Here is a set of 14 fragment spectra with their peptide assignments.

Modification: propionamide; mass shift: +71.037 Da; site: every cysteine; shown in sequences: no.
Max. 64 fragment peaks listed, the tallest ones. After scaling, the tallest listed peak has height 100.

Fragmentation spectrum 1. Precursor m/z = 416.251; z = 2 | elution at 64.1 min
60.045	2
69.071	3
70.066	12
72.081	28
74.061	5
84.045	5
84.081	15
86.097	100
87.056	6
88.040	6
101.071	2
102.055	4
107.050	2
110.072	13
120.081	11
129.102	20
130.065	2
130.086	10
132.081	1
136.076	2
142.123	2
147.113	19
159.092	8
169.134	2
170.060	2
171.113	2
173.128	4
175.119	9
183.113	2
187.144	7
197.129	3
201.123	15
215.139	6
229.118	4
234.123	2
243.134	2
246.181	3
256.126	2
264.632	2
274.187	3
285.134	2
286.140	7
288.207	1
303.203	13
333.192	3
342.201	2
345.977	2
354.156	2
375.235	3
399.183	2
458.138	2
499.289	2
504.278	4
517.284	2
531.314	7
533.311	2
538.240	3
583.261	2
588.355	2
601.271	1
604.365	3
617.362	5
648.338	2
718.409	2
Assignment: LTIELSR, fairly high
Precursor neutral mass: 830.487 Da
Explained peaks: 175.119 = y1, 375.235 = y3, 504.278 = y4, 617.362 = y5, 718.409 = y6, 215.139 = b2, 197.129 = b2-H2O, 187.144 = a2, 60.045 = immonium S, 74.061 = immonium T, 84.045 = immonium E-H2O, 86.097 = immonium L/I, 102.055 = immonium E

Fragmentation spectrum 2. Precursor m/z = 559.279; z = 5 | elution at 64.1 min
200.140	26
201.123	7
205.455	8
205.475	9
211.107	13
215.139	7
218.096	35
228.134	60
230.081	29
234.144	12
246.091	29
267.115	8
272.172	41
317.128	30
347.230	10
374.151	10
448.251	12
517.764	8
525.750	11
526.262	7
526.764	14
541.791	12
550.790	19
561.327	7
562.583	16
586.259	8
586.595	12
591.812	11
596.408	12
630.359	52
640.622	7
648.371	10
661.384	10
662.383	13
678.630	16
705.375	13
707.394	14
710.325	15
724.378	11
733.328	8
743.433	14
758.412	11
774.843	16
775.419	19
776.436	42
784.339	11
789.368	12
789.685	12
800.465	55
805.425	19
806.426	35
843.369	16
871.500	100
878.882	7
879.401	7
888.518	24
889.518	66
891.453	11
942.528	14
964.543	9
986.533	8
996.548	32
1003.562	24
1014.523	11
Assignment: KAIIGLYNYAHEMTHGASDREYPR, fairly high
Precursor neutral mass: 2791.359 Da
Explained peaks: 272.172 = y2, 525.750 = y9^2, 710.325 = y12^2, 774.843 = y13^2, 843.369 = y14^2, 562.583 = y14^3, 878.882 = y15^2, 586.259 = y15^3, 640.622 = y16^3, 678.630 = y17^3, 789.685 = y20^3, 200.140 = b2, 596.408 = b6, 891.453 = b16-H2O^2, 586.595 = y15^3 isotope

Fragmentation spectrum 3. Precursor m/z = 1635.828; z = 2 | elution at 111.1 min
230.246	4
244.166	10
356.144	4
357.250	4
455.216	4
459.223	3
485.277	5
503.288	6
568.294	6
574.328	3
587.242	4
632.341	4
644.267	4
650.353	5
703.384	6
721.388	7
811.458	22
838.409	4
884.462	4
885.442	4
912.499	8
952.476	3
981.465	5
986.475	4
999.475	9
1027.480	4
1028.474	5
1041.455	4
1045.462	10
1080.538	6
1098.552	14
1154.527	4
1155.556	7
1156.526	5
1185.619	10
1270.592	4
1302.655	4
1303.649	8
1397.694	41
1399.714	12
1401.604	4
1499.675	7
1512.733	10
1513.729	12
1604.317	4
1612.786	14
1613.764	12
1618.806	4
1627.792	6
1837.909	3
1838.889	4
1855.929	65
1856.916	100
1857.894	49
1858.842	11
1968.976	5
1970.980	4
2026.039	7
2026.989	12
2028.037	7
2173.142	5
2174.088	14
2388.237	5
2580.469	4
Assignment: ELLFFAYDVFGIPFVDPDSWTPEEVIPK, high
Precursor neutral mass: 3269.641 Da
Explained peaks: 244.166 = y2, 357.250 = y3, 811.458 = y7, 912.499 = y8, 1185.619 = y10, 1397.694 = y12, 1512.733 = y13, 1855.929 = y16, 1968.976 = y17, 2026.039 = y18, 503.288 = b4, 650.353 = b5, 721.388 = b6, 884.462 = b7, 999.475 = b8, 1098.552 = b9, 1302.655 = b11, 1970.980 = b17, 1837.909 = y16-H2O, 1838.889 = y16-NH3, 485.277 = b4-H2O, 632.341 = b5-H2O, 703.384 = b6-H2O, 981.465 = b8-H2O, 1080.538 = b9-H2O, 356.144 = PEE internal, 455.216 = PEEV internal, 459.223 = PFVD internal, 1513.729 = y13 isotope

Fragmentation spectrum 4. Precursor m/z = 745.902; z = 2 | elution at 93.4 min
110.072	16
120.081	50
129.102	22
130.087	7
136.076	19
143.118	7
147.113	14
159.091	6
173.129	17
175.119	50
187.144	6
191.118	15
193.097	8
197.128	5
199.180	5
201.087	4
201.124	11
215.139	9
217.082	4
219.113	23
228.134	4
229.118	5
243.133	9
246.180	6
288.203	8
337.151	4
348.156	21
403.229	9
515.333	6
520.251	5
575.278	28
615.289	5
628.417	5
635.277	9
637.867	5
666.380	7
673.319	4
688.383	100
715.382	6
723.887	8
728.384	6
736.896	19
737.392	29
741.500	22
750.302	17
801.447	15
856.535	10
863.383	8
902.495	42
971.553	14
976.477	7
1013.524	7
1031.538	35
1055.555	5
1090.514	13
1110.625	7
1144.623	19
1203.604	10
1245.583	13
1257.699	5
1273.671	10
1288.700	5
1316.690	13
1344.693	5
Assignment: DTFRDDLLNLLR, high
Precursor neutral mass: 1489.789 Da
Explained peaks: 175.119 = y1, 288.203 = y2, 515.333 = y4, 628.417 = y5, 741.500 = y6, 856.535 = y7, 971.553 = y8, 637.867 = y10^2, 688.383 = y11^2, 217.082 = b2, 520.251 = b4, 635.277 = b5, 750.302 = b6, 863.383 = b7, 976.477 = b8, 1090.514 = b9, 1203.604 = b10, 1316.690 = b11, 1110.625 = y9-NH3, 1257.699 = y10-NH3, 736.896 = parent-H2O^2, 737.392 = parent-NH3^2, 201.124 = DL-CO internal, 228.134 = LN internal, 229.118 = DL internal, 120.081 = immonium F

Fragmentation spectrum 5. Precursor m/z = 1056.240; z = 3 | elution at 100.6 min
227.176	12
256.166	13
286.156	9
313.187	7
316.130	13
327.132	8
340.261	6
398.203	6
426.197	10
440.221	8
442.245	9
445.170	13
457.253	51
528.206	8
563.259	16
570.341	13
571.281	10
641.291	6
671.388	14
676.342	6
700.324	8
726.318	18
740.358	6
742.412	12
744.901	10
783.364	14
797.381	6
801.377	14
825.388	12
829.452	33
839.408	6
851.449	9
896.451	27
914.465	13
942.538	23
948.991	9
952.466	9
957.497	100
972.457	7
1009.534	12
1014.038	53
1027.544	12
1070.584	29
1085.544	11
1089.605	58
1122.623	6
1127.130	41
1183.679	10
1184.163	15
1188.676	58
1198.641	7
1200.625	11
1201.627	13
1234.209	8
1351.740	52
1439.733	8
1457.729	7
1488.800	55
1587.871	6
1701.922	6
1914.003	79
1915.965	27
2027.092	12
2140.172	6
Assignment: GVVWEETIILLPDNVHYVFLSATIPNAR, high
Precursor neutral mass: 3165.698 Da
Explained peaks: 457.253 = y4, 570.341 = y5, 671.388 = y6, 742.412 = y7, 829.452 = y8, 942.538 = y9, 1089.605 = y10, 1188.676 = y11, 1351.740 = y12, 1488.800 = y13, 744.901 = y13^2, 1587.871 = y14, 1701.922 = y15, 851.449 = y15^2, 1914.003 = y17, 957.497 = y17^2, 2027.092 = y18, 1014.038 = y18^2, 2140.172 = y19, 1070.584 = y19^2, 1127.130 = y20^2, 1183.679 = y21^2, 1234.209 = y22^2, 256.166 = b3, 442.245 = b4, 571.281 = b5, 700.324 = b6, 801.377 = b7, 914.465 = b8, 1027.544 = b9, 440.221 = y4-NH3, 948.991 = y17-NH3^2, 783.364 = b7-H2O, 896.451 = b8-H2O, 1009.534 = b9-H2O, 1122.623 = b10-H2O, 227.176 = II internal, 286.156 = VW internal, 316.130 = WE internal, 327.132 = PDN internal, 340.261 = IIL internal, 426.197 = PDNV internal, 445.170 = WEE internal, 563.259 = PDNVH internal, 726.318 = PDNVHY internal

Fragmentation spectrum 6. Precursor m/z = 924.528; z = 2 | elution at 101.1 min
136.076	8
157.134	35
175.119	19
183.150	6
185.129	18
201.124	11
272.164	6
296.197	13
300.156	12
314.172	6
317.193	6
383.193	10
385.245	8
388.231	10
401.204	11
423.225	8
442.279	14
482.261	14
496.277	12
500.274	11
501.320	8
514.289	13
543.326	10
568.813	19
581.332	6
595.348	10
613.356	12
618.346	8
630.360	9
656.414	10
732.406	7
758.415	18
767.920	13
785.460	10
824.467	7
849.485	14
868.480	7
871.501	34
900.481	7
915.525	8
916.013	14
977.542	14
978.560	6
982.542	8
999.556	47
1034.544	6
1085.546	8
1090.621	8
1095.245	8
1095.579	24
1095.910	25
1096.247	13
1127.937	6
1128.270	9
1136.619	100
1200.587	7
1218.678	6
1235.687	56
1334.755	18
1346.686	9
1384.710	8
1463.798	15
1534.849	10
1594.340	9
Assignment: LSIAEVVHQLQEIAAAR, high
Precursor neutral mass: 1847.041 Da
Explained peaks: 175.119 = y1, 317.193 = y3, 388.231 = y4, 501.320 = y5, 630.360 = y6, 758.415 = y7, 871.501 = y8, 999.556 = y9, 1136.619 = y10, 568.813 = y10^2, 1235.687 = y11, 618.346 = y11^2, 1334.755 = y12, 1463.798 = y13, 732.406 = y13^2, 1534.849 = y14, 767.920 = y14^2, 824.467 = y15^2, 201.124 = b2, 385.245 = b4, 514.289 = b5, 613.356 = b6, 849.485 = b8, 977.542 = b9, 1090.621 = b10, 1218.678 = b11, 982.542 = y9-NH3, 296.197 = b3-H2O, 496.277 = b5-H2O, 595.348 = b6-H2O, 915.525 = parent-H2O^2, 916.013 = parent-NH3^2, 157.134 = IA-CO internal, 185.129 = IA internal, 300.156 = AEV internal, 314.172 = IAE internal, 401.204 = SIAE internal

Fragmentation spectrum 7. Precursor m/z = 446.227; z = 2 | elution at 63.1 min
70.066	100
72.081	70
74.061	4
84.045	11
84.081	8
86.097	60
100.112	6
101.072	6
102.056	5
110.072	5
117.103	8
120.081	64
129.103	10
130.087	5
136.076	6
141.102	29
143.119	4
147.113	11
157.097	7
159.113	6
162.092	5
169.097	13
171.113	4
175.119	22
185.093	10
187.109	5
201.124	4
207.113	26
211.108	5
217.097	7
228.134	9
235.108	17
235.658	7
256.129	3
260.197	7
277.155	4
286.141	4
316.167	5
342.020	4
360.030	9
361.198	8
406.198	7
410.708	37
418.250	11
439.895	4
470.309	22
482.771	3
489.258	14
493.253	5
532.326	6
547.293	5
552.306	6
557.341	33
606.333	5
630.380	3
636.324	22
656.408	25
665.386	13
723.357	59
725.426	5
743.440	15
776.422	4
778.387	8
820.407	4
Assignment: APSFQWR, high
Precursor neutral mass: 890.439 Da
Explained peaks: 175.119 = y1, 361.198 = y2, 489.258 = y3, 636.324 = y4, 723.357 = y5, 820.407 = y6, 410.708 = y6^2, 169.097 = b2, 256.129 = b3, 141.102 = a2, 228.134 = a3, 157.097 = PS-CO internal, 185.093 = PS internal, 207.113 = SF-CO internal, 217.097 = SF-H2O internal, 235.108 = SF internal, 70.066 = immonium P, 84.045 = immonium Q-NH3, 101.072 = immonium Q, 120.081 = immonium F

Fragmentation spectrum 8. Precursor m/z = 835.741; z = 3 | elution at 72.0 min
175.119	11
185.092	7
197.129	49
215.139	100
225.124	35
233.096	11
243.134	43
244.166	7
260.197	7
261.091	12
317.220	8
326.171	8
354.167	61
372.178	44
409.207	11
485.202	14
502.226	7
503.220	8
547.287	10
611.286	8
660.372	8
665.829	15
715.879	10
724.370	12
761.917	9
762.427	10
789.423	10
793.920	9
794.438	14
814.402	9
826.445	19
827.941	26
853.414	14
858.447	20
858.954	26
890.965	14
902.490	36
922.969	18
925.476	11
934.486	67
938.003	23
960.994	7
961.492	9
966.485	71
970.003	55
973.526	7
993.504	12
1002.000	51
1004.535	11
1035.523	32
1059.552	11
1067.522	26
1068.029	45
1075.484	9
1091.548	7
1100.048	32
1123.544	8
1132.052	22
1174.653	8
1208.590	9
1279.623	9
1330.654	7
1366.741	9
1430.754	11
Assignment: EIEMASEERPPAQALEIM(ox)M(ox)GLK, high
Precursor neutral mass: 2504.201 Da
Explained peaks: 260.197 = y2, 317.220 = y3, 611.286 = y5, 724.370 = y6, 853.414 = y7, 966.485 = y8, 1430.754 = y13, 715.879 = y13^2, 793.920 = y14^2, 858.447 = y15^2, 922.969 = y16^2, 1002.000 = y18^2, 1067.522 = y19^2, 1132.052 = y20^2, 243.134 = b2, 372.178 = b3, 503.220 = b4, 1075.484 = b9, 660.372 = y6-CH4SO, 789.423 = y7-CH4SO, 1366.741 = y13-CH4SO, 826.445 = y15-CH4SO^2, 890.965 = y16-CH4SO^2, 970.003 = y18-CH4SO^2, 993.504 = y18-NH3^2, 1035.523 = y19-CH4SO^2, 1100.048 = y20-CH4SO^2, 1123.544 = y20-NH3^2, 225.124 = b2-H2O, 354.167 = b3-H2O, 485.202 = b4-H2O, 215.139 = a2, 233.096 = EM-CO internal, 261.091 = EM internal, 502.226 = SEER internal, 858.954 = y15^2 isotope, 1068.029 = y19^2 isotope

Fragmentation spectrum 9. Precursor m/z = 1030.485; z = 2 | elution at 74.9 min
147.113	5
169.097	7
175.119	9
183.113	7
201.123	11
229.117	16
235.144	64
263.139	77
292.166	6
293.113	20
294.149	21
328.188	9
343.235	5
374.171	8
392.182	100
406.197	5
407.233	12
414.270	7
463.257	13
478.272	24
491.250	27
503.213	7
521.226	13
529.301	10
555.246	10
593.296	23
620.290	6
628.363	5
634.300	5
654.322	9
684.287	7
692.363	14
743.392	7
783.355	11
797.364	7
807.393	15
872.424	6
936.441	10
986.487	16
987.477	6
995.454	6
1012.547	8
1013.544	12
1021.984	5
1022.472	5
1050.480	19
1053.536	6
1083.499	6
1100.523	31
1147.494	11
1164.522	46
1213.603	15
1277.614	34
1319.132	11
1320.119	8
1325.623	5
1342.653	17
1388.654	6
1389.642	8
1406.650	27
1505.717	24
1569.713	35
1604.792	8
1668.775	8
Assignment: YVEVYEINNEDVDALM(ox)K, high
Precursor neutral mass: 2058.955 Da
Explained peaks: 147.113 = y1, 294.149 = y2, 407.233 = y3, 478.272 = y4, 593.296 = y5, 692.363 = y6, 807.393 = y7, 936.441 = y8, 1050.480 = y9, 1164.522 = y10, 1277.614 = y11, 1406.650 = y12, 1569.713 = y13, 1668.775 = y14, 263.139 = b2, 392.182 = b3, 491.250 = b4, 783.355 = b6, 343.235 = y3-CH4SO, 414.270 = y4-CH4SO, 529.301 = y5-CH4SO, 743.392 = y7-CH4SO, 986.487 = y9-CH4SO, 1100.523 = y10-CH4SO, 1147.494 = y10-NH3, 1213.603 = y11-CH4SO, 1342.653 = y12-CH4SO, 1505.717 = y13-CH4SO, 1604.792 = y14-CH4SO, 374.171 = b3-H2O, 235.144 = a2, 463.257 = a4, 201.123 = VE-CO internal, 229.117 = VE internal, 293.113 = YE internal, 328.188 = VEV internal, 406.197 = YEI internal, 521.226 = EVYE internal

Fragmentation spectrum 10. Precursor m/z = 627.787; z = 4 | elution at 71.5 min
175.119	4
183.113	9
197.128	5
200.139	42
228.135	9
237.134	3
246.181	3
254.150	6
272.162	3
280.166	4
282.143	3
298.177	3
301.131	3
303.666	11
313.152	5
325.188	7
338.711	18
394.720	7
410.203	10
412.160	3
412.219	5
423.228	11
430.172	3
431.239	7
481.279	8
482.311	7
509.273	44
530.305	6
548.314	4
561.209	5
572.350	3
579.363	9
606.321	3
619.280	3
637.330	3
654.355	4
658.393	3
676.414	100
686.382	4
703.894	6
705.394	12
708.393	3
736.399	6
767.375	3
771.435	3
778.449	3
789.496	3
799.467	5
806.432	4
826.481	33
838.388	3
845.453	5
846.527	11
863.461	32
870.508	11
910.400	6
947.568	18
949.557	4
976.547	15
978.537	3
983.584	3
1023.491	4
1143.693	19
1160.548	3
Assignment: HYEMQQQQFQHLYQEWER, fairly high
Precursor neutral mass: 2507.119 Da
Explained peaks: 175.119 = y1, 619.280 = y4, 910.400 = y6, 1023.491 = y7, 1160.548 = y8, 301.131 = b2, 430.172 = b3, 561.209 = b4, 412.160 = b3-H2O

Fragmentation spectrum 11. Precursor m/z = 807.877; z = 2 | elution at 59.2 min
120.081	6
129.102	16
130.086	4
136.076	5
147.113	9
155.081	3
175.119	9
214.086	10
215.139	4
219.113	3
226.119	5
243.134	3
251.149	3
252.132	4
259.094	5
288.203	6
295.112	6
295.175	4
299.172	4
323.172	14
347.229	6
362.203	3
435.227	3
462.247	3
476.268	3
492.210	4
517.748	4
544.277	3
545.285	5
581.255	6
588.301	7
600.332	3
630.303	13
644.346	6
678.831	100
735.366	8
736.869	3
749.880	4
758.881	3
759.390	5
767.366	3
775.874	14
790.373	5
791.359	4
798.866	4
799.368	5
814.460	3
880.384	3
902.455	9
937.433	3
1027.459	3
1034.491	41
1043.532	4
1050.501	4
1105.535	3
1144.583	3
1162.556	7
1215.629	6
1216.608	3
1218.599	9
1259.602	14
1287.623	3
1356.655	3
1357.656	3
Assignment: EEPPGAPFAENTAER, high
Precursor neutral mass: 1613.739 Da
Explained peaks: 175.119 = y1, 790.373 = y7, 937.433 = y8, 1034.491 = y9, 517.748 = y9^2, 1105.535 = y10, 1162.556 = y11, 1259.602 = y12, 630.303 = y12^2, 1356.655 = y13, 678.831 = y13^2, 259.094 = b2, 581.255 = b6, 492.210 = b5-H2O, 798.866 = parent-H2O^2, 799.368 = parent-NH3^2, 155.081 = PG internal, 219.113 = FA internal, 226.119 = PGA internal, 252.132 = PPG internal, 323.172 = PPGA internal, 120.081 = immonium F, 1357.656 = y13 isotope

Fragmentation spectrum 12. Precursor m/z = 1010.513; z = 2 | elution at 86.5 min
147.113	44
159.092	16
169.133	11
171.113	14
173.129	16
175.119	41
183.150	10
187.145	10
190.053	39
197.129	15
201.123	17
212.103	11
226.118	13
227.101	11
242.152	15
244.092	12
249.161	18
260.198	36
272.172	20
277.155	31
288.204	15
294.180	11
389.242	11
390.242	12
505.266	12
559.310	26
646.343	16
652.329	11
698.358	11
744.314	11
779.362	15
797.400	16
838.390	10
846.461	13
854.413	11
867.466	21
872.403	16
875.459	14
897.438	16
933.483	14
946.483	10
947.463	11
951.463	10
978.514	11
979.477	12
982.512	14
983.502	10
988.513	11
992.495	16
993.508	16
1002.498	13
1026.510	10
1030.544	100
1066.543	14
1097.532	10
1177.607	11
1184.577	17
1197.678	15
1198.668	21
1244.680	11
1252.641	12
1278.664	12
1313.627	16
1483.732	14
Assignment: LYLFGLESAEQAHEWVK, high
Precursor neutral mass: 2019.011 Da
Explained peaks: 147.113 = y1, 698.358 = y5, 1026.510 = y8, 1097.532 = y9, 1184.577 = y10, 1313.627 = y11, 1483.732 = y13, 277.155 = b2, 390.242 = b3, 249.161 = a2, 159.092 = immonium W

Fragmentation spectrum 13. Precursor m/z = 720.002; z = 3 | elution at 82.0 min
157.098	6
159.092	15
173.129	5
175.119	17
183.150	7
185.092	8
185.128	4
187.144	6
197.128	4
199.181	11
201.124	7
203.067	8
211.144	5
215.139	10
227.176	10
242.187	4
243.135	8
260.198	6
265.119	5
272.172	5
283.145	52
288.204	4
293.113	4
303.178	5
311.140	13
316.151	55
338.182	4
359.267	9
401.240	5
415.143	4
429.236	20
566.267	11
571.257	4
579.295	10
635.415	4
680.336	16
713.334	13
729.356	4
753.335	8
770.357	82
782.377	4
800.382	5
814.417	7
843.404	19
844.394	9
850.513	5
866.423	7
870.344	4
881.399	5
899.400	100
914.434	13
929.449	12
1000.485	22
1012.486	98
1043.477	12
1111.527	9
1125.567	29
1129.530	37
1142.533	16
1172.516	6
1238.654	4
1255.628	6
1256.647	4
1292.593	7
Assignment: QSTDLPTGWEEAYTFEGAR, fairly high
Precursor neutral mass: 2156.984 Da
Explained peaks: 175.119 = y1, 303.178 = y3, 579.295 = y5, 680.336 = y6, 843.404 = y7, 914.434 = y8, 1043.477 = y9, 1172.516 = y10, 800.382 = b8, 415.143 = b4-NH3, 782.377 = b8-H2O, 159.092 = immonium W

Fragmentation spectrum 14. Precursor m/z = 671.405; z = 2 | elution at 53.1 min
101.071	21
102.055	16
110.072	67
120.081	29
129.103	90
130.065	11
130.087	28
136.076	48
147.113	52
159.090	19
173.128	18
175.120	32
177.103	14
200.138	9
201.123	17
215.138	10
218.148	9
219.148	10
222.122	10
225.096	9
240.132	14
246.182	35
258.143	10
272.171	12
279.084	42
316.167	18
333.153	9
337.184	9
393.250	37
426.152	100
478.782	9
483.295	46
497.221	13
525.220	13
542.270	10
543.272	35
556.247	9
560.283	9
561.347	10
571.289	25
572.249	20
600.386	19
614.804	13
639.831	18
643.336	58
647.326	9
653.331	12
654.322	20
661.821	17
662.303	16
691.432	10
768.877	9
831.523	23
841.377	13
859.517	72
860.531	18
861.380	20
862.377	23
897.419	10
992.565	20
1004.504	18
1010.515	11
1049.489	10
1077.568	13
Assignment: RPLVPAGPAPPAAK, fairly high
Precursor neutral mass: 1340.795 Da
Explained peaks: 147.113 = y1, 218.148 = y2, 483.295 = y5, 691.432 = b7, 859.517 = b9, 478.782 = b10^2, 129.103 = y1-H2O, 130.087 = y1-NH3, 200.138 = y2-H2O, 201.123 = y2-NH3, 831.523 = a9

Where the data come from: The specimen is from Homo sapiens. Cleavage enzyme: trypsin. Spectra were recorded on Q Exactive HF using HCD fragmentation.